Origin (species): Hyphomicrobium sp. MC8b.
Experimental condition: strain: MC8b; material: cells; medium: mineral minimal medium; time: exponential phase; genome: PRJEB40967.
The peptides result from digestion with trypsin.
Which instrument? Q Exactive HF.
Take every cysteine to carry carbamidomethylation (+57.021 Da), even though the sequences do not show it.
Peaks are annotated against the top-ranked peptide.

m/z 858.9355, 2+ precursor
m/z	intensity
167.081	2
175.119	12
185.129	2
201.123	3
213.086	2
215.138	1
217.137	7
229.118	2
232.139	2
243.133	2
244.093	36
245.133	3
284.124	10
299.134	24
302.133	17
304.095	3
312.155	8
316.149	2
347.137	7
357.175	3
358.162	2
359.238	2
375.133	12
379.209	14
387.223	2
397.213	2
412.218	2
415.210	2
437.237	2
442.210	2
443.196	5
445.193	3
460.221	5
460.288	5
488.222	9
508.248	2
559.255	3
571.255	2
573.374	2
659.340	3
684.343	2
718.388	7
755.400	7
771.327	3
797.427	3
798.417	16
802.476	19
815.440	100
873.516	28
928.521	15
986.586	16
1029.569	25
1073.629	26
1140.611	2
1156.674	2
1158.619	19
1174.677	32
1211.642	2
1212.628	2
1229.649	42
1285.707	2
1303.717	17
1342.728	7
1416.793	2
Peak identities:
mz,ion
815.44,y7
1229.65,y11
244.09,b3
1029.57,y9
1158.62,y10
798.42,y7-NH3
928.52,y8
379.21,y3
375.13,b4
175.12,y1
488.22,b5
217.14,MI-CO internal
718.39,y6
1342.73,y12
347.14,a4
460.22,a5
559.26,b6
245.13,MI internal
304.10,GDM internal
771.33,b8-H2O
797.43,y7-H2O
232.14,y2
437.24,PPLE internal
508.25,y4
185.13,IA internal
243.13,LE internal
1211.64,y11-H2O
1140.61,y10-H2O
1212.63,y11-NH3
215.14,TL internal
Putative peptide: AGDMIAETLPPLEFGR - very high
Elemental formula: C76H121N19O24S | Theoretical neutral mass: 1715.8553 Da | Mass error: +0.7 ppm | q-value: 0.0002 | Precursor neutral mass: 1715.856 Da | Order taken from the database: A1-D3, P11-L12
Probably co-isolated: VSDLETSLATQLTALR/2 at m/z 859.47, with b3 302.13, y3 359.24, y4 460.29, y5 573.37, y7 802.48, y8 873.52, y10 1073.63, y11 1174.68, y12 1303.72